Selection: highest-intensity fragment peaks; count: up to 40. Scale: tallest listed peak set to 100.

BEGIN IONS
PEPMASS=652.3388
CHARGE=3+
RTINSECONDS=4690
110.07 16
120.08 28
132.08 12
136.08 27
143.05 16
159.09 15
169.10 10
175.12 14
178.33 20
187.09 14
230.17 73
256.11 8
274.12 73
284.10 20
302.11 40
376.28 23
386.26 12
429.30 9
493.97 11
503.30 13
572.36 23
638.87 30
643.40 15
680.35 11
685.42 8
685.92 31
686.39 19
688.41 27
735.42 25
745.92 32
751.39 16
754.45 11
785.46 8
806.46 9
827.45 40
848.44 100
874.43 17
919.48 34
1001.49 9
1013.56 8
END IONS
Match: DWYDVK(tmt)APAMFNIR, probability 0.99
Monoisotopic mass: 1953.9974 Da
Precursor error: -1.4 ppm
Intensity explained: 71%
Bond coverage: 9 of 13
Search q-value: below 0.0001
Organism: Homo sapiens
Precursor neutral mass: 1953.995 Da
Stretches of unproven order: D1-W2, M10-I13
Fragment assignments: y1 (175.12), y5 (680.35), y6 (751.39), y7 (848.44), y8 (919.48), y9²⁺ (638.87), y10²⁺ (688.41), y11²⁺ (745.92), y12²⁺ (827.45), b2 (302.11), b2-H2O (284.10), a2 (274.12), AP internal (169.10), K(tmt)A internal (429.30), DVK(tmt) internal (572.36), DVK(tmt)A internal (643.40), YDVK(tmt) internal (735.42), imm(F) (120.08), imm(Y) (136.08), imm(W) (159.09), tag ion (230.17)

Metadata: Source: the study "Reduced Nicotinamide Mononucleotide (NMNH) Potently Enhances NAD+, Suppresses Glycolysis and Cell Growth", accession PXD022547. The sample is from Homo sapiens. Conditions of this sample: material: cultured cells. The proteins underwent trypsin digestion. The mass spectrometer used was Orbitrap Fusion Lumos, with HCD as the fragmentation method.